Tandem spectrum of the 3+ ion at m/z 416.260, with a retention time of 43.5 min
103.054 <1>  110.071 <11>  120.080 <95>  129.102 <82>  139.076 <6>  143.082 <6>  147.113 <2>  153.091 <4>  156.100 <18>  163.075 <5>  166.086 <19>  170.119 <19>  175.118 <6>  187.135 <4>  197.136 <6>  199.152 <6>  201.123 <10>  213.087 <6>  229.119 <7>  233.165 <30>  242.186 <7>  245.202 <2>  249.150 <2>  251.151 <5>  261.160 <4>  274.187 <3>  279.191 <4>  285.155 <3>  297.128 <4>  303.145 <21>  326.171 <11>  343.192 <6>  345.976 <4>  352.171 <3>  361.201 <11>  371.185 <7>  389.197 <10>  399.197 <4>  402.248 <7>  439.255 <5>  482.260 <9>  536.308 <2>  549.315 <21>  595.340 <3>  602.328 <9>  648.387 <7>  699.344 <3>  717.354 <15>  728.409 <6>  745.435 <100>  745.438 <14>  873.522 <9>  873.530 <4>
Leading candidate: FILKPVFQVR
Certainty: 99%
Molecular formula: C62H99N15O12; Calculated monoisotopic mass: 1245.7598 Da; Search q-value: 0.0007
Peaks accounted for: Imm-F at 120.08; y1 at 175.12; a2 at 233.17; internal LK at 242.19; b2 at 261.16; y2 at 274.19; y3 at 402.25; y4 at 549.32; y5 at 648.39; y6-NH3 at 728.41; y6 at 745.44; y7 at 873.53

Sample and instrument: Protein digestion was performed with trypsin.